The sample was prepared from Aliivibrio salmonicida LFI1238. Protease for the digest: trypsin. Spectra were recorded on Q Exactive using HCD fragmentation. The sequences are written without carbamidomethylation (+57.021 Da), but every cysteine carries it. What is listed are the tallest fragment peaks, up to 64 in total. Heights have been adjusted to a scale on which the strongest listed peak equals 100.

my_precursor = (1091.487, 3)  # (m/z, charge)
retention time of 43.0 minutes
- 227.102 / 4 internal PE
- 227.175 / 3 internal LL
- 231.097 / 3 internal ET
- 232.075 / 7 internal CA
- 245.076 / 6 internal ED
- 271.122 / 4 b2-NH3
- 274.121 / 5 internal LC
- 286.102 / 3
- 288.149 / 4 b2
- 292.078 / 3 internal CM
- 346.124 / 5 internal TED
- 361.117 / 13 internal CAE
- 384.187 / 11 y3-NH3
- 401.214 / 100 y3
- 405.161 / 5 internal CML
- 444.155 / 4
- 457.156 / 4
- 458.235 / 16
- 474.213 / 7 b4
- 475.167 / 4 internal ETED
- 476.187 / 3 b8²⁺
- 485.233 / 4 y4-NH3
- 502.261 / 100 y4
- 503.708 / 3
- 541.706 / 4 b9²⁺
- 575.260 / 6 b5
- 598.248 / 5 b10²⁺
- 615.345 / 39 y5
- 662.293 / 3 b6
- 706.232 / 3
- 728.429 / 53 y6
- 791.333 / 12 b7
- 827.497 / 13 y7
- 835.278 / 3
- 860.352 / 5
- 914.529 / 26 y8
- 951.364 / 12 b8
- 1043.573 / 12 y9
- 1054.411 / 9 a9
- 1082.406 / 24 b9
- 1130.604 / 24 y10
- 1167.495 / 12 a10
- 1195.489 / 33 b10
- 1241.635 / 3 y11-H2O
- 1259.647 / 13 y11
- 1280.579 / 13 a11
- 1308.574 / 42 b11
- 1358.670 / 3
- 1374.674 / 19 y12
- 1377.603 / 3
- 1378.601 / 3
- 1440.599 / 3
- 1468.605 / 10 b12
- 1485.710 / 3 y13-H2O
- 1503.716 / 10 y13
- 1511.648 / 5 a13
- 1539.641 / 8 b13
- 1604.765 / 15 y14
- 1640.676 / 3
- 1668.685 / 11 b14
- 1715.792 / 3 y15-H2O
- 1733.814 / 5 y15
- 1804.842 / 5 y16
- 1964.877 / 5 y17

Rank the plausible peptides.
MRGETSECMLLCAETEDESESVLLTPER 0.99

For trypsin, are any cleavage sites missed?
1 found, after R2.

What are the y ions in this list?
y3, y4, y5, y6, y7, y8, y9, y10, y11, y12, y13, y14, y15, y16 and y17.

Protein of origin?
tRNA-binding protein (VSAL_II1003, B6ESR2), residues 74 to 101.

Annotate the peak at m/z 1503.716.
The ion y13 accounts for m/z 1503.716: the last 13 residues (EDESESVLLTPER), charge 1+.